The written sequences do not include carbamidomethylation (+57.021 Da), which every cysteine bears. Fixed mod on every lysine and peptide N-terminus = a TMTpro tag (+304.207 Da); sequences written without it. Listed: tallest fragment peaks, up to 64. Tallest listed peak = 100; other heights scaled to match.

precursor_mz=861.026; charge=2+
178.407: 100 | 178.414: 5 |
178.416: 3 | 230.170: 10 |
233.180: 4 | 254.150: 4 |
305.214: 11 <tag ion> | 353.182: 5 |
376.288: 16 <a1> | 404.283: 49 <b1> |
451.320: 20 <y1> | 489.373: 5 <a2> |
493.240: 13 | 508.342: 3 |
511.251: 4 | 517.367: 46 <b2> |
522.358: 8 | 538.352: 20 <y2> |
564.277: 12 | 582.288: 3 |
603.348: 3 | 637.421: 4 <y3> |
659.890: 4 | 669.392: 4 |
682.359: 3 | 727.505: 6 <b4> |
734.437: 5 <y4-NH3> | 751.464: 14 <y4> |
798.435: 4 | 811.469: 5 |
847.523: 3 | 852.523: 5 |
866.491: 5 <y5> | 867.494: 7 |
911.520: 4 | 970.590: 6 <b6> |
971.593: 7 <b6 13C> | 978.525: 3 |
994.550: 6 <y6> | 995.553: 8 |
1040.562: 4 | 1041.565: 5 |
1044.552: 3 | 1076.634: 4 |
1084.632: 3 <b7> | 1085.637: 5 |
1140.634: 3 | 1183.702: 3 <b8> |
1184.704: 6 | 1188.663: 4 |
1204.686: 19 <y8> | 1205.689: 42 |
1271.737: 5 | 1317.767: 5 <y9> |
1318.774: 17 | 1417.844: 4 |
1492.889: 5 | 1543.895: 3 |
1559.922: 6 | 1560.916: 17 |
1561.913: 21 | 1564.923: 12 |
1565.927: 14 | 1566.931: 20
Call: VLPIQDNVSK
Match probability: 99%
Modifications: only the fixed ones | Theoretical neutral mass: 1720.0380 Da | Share of listed intensity explained: 37% | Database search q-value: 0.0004 | From protein: Protein FAM114A2 (FAM114A2, Q9NRY5) | Species: Homo sapiens | Neutral mass: 1720.037 Da | Order taken from the database: P3-I4

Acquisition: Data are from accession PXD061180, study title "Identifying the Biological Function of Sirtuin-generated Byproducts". The sample was taken from Homo sapiens. The protease used was trypsin. MS/MS on Orbitrap Fusion Lumos, fragmentation by HCD.